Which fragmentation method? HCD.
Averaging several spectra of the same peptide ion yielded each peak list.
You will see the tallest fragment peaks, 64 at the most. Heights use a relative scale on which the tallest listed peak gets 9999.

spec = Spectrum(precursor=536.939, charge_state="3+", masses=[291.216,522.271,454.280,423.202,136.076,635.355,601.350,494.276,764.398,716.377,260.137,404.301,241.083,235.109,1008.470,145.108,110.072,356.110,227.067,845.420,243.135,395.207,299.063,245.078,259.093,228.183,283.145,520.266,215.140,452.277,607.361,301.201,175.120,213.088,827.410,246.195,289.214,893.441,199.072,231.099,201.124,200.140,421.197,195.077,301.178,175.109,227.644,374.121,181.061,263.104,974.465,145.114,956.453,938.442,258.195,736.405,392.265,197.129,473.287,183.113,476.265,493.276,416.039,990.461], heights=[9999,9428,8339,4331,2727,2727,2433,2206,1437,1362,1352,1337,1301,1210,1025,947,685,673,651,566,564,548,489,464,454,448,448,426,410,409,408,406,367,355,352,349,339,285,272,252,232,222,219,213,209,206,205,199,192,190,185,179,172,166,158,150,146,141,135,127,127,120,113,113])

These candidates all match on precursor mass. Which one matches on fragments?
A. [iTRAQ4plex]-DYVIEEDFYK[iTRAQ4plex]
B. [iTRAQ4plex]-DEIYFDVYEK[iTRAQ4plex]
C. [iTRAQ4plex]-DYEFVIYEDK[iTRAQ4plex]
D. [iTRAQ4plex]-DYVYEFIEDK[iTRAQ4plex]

Candidate A.

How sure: 0.99
Ion assignments:
291.216 → y(1)
454.280 → y(2)
227.644 → y(2)++
601.350 → y(3)
301.178 → y(3)++
716.377 → y(4)
845.420 → y(5)
974.465 → y(6)
260.137 → b(1)
423.202 → b(2)
522.271 → b(3)
635.355 → b(4)
764.398 → b(5)
893.441 → b(6)
1008.470 → b(7)
827.410 → y(5)-H2O
956.453 → y(6)-H2O
990.461 → b(7)-H2O
395.207 → a(2)
494.276 → a(3)
607.361 → a(4)
736.405 → a(5)
215.140 → int IE-CO
227.067 → int ED-H2O
231.099 → int EE-CO
235.109 → int DF-CO
241.083 → int EE-H2O
243.135 → int IE
245.078 → int ED
259.093 → int EE
263.104 → int DF
356.110 → int EED-H2O
374.121 → int EED
136.076 → imm(Y)
145.108 → whole tag